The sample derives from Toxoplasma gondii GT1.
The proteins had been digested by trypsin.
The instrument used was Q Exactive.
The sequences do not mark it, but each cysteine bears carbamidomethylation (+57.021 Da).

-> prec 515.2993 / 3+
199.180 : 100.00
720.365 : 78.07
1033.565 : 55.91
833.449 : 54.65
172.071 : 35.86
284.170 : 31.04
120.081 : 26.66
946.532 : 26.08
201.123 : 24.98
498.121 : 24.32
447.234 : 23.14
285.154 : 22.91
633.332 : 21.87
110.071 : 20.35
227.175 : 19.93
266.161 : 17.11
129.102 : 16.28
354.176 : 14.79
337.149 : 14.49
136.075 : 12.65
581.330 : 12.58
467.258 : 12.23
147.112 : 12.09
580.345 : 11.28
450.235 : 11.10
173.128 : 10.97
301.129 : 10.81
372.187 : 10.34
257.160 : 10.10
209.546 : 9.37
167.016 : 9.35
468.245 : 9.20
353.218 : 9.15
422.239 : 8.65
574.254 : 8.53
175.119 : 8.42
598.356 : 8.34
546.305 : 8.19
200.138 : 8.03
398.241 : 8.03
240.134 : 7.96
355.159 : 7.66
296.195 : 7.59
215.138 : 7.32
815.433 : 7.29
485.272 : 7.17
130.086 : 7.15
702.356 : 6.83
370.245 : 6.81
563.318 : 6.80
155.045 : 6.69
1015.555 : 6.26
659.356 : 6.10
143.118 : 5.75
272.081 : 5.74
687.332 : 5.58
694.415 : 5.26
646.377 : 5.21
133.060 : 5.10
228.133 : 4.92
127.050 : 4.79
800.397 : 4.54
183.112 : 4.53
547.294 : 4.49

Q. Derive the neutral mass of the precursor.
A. (m/z − 1.00728) × 3 = 1542.876 Da.

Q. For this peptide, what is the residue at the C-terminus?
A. K, that is, lysine.

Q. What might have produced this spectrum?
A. {"LIGNISLLSSVYHK": "99%"}

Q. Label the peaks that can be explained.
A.
| m/z | ion |
|---|---|
| 199.180 | a2 |
| 720.365 | y6 |
| 1033.565 | y9 |
| 833.449 | y7 |
| 172.071 | int GN |
| 284.170 | y2 |
| 946.532 | y8 |
| 201.123 | int IS |
| 447.234 | y3 |
| 285.154 | int IGN |
| 633.332 | y5 |
| 110.071 | imm(H) |
| 227.175 | b2 |
| 266.161 | y2-H2O |
| 129.102 | y1-H2O |
| 136.075 | imm(Y) |
| 581.330 | b6-NH3 |
| 147.112 | y1 |
| 580.345 | b6-H2O |
| 173.128 | int IS-CO |
| 301.129 | int YH |
| 372.187 | int GNIS |
| 598.356 | b6 |
| 546.305 | y4 |
| 200.138 | int NI-CO |
| 398.241 | b4 |
| 815.433 | y7-H2O |
| 130.086 | y1-NH3 |
| 702.356 | y6-H2O |
| 370.245 | a4 |
| 1015.555 | y9-H2O |
| 659.356 | y12++ |
| 694.415 | b7-NH3 |
| 228.133 | int NI |
| 183.112 | int IS-H2O |

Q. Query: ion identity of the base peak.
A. The peak at m/z 199.180 is assigned to a2, which represents the first 2 residues (LI), charge 1+, minus CO.

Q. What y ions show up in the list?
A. y1, y2, y3, y4, y5, y6, y7, y8, y9 and y12.

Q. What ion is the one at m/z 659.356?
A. m/z 659.356: y12++, the last 12 residues (GNISLLSSVYHK), charge 2+.

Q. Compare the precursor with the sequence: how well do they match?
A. Computed m/z 515.2996, giving -0.6 ppm error.